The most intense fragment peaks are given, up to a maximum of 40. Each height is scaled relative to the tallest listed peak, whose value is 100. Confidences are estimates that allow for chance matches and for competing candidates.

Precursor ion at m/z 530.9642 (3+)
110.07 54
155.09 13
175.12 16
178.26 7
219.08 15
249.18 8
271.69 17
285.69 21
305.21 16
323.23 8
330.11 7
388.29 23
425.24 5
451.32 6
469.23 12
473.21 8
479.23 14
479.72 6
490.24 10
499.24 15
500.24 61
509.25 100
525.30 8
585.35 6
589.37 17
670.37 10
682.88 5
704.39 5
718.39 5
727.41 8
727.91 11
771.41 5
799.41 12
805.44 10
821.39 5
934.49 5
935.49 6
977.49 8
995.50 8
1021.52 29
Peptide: HK[TMTpro]SETDTSLIR 0.99
Modifications: a TMTpro tag on K2
Chemical formula: C61[13C]7H116N18[15N]2O23
Calculated mass: 1589.8698 Da
Matched intensity: 33%
Cleavages seen: 7 of 10
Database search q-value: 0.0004
Protein match: T-complex protein 1 subunit zeta (Cct6a, P80317)
Protein positions: 198-208
Order not shown by the fragments: T7-I10
Peak identities:
- y1 +R, 175.12
- y5, 589.37
- y6 +D, 704.39
- y7 +T, 805.44
- y8 +E, 934.49
- y9 +S, 1021.52
- y10++ +K[TMTpro], 727.41
- b2++ +HK[TMTpro], 285.69
- imm H, 110.07
- tag ion, 305.21
- y10++ isotope, 727.91
- y8 isotope, 935.49

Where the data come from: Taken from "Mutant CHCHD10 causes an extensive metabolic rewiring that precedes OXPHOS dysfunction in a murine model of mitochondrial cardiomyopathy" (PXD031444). The sample analysed here came from Mus musculus. Sample conditions: material: heart. Protease used: trypsin. The instrument was Orbitrap Fusion Lumos, and the fragmentation method was HCD.